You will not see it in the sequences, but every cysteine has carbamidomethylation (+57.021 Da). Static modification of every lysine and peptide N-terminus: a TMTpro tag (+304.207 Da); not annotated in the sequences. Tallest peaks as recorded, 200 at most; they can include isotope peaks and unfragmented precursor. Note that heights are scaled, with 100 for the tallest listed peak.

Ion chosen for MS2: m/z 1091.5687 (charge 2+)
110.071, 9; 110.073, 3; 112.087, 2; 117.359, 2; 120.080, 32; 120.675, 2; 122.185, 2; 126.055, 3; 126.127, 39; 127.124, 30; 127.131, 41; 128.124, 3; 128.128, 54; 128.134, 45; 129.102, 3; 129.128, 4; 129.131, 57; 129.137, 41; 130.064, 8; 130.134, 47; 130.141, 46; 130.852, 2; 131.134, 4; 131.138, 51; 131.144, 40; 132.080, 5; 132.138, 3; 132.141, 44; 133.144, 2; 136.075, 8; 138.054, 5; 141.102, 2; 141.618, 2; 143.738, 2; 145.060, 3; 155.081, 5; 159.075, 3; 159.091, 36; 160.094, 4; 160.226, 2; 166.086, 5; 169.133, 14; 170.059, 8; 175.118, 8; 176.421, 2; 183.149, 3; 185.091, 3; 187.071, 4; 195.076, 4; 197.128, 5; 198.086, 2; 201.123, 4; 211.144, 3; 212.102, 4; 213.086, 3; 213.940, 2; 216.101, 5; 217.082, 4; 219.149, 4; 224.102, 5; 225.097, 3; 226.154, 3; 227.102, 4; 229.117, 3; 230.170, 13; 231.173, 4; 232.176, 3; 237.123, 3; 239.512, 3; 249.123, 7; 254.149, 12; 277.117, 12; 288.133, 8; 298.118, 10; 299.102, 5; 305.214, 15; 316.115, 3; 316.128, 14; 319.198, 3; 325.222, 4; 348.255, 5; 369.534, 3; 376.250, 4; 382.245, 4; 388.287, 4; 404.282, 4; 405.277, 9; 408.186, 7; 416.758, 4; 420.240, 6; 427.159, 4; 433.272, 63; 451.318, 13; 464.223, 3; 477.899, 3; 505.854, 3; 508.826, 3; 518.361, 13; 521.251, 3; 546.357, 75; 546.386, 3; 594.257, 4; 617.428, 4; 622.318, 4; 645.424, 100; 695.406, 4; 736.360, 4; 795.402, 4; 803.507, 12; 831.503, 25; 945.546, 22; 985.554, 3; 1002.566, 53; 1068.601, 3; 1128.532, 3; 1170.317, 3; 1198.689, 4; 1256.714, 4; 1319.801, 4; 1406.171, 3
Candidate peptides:
1. QIVWNGPVGVFEWEAF, 0.99
Mods: only the fixed ones | Molecular formula: C100[13C]7H149N21[15N]2O26 | Monoisotopic mass: 2181.1220 Da | Intensity explained: 79% | Bond coverage: 9 of 15 | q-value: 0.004 | Source protein: Phosphoglycerate kinase 1 (Pgk1, P09411) | Residues: 333-348 | Protein's organism: Mus musculus | Measured neutral mass: 2181.123 Da | Specificity: one end was not made by the enzyme | Residues whose order the peaks leave open: P7-V8, G9-E14
Fragment annotation:
166.086: y1
237.123: y2
433.272: b1
546.357: b2
645.424: b3
831.503: b4
945.546: b5
1002.566: b6
1198.689: b8
405.277: a1
518.361: a2
617.428: a3
803.507: a4
155.081: int. GP
169.133: int. PV-28
197.128: int. PV
249.123: int. FE-28
254.149: int. GPV
277.117: int. FE
288.133: int. EW-28
298.118: int. EW-18
316.128: int. EW
120.080: Imm-F
159.091: Imm-W
305.214: tag ion
126.127: reporter
127.124: reporter
127.131: reporter
128.124: reporter
128.128: reporter
128.134: reporter
129.128: reporter
129.131: reporter
129.137: reporter
130.134: reporter
130.141: reporter
131.134: reporter
131.138: reporter
131.144: reporter
132.138: reporter
132.141: reporter
133.144: reporter
160.094: Imm-W+i

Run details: Biological source: Mus musculus. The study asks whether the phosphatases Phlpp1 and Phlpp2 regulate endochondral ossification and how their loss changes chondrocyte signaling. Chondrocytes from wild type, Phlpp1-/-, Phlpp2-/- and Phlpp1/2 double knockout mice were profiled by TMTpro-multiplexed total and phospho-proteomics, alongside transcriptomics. Sample conditions: material: chondrocytes; extract: total protein (unenriched); fraction: 11. The protease here was trypsin. Instrument used: Orbitrap Fusion Lumos.